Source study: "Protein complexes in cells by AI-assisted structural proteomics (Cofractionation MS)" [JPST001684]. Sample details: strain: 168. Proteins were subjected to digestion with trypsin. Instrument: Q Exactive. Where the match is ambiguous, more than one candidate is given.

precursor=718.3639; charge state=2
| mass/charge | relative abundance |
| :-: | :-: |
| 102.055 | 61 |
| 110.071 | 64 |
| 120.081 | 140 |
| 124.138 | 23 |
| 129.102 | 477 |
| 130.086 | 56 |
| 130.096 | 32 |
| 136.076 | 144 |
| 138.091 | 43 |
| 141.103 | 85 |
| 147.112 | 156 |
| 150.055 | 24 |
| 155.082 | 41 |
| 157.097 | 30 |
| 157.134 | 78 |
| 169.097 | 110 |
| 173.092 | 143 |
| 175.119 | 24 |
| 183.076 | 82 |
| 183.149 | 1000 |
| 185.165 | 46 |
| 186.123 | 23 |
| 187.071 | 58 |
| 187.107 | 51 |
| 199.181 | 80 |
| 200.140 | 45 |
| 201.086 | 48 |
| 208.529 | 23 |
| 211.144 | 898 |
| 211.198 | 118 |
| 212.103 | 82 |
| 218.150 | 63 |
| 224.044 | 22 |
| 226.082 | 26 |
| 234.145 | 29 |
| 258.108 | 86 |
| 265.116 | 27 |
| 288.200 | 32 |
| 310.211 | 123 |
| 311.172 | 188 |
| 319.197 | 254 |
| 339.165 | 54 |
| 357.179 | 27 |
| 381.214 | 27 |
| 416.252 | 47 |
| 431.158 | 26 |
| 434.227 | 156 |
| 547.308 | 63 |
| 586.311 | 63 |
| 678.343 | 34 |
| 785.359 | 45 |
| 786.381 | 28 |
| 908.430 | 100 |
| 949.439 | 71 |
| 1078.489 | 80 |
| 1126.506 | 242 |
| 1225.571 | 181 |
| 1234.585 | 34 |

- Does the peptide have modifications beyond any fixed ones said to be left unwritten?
  Affirmative: deamidation on N10.

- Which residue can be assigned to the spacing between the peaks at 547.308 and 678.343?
  Observed 131.035, residue mass 131.040, matched to methionine (M).

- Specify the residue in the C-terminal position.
  Lysine (K).

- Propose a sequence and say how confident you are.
  PLVSMTEMLN[Deamidated]TAK
Confidence: confident
Other candidates: nothing close

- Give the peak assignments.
  a2 at 183.149; b2 at 211.144; y1-H2O at 129.102; y3 at 319.197; y10 at 1126.506; y11 at 1225.571; y1 at 147.112; y4 at 434.227; internal TA at 173.092; b3 at 310.211; internal VS-H2O at 169.097; y8 at 908.430; y2 at 218.150; y5 at 547.308; imm. E at 102.055; y1-NH3 at 130.086; internal VS at 187.107; y2-H2O at 200.140; internal TA-H2O at 155.082; y6 at 678.343

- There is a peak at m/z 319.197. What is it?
  Peak m/z 319.197 -> y3: the last 3 residues (TAK), charge 1+.

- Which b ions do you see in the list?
  b2 and b3.

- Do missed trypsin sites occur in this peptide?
  No.